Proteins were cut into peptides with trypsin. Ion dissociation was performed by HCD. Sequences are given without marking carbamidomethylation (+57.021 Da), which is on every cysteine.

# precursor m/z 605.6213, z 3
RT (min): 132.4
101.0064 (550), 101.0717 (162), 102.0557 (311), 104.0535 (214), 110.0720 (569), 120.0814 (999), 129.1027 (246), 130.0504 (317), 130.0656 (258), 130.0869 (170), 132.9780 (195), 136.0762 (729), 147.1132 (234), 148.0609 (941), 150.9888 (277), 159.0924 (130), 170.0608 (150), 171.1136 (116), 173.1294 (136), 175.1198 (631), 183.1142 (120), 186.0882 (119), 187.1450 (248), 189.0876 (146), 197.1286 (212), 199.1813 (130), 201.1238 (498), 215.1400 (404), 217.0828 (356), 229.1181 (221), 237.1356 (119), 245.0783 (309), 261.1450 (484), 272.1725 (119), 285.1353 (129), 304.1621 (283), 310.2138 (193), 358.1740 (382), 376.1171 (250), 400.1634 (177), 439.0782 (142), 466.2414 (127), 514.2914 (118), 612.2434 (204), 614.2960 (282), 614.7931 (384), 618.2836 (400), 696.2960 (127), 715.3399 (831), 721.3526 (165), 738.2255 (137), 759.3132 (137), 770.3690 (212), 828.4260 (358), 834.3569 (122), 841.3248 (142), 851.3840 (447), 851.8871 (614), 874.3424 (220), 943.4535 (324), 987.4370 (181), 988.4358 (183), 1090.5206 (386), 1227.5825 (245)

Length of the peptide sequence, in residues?
The peptide is 15 residues long.

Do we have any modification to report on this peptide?
Yes, it carries deamidation on N2.

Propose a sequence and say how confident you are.
IN(+0.98)EMVHFDLPGQEER (confident, 99%)

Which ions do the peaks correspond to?
175.1198 is y1, 304.1621 is y2, 618.2836 is y5, 715.3399 is y6, 358.1740 is y6^2, 828.4260 is y7, 943.4535 is y8, 1090.5206 is y9, 1227.5825 is y10, 614.2960 is y10^2, 851.3840 is y14^2, 229.1181 is b2, 987.4370 is b8, 201.1238 is a2, 376.1171 is int N(+0.98)EM, 400.1634 is int HFD, 101.0717 is imm. Q, 102.0557 is imm. E, 104.0535 is imm. M, 110.0720 is imm. H, 120.0814 is imm. F, 614.7931 is y10^2 M+1, 851.8871 is y14^2 M+1, 988.4358 is b8 M+1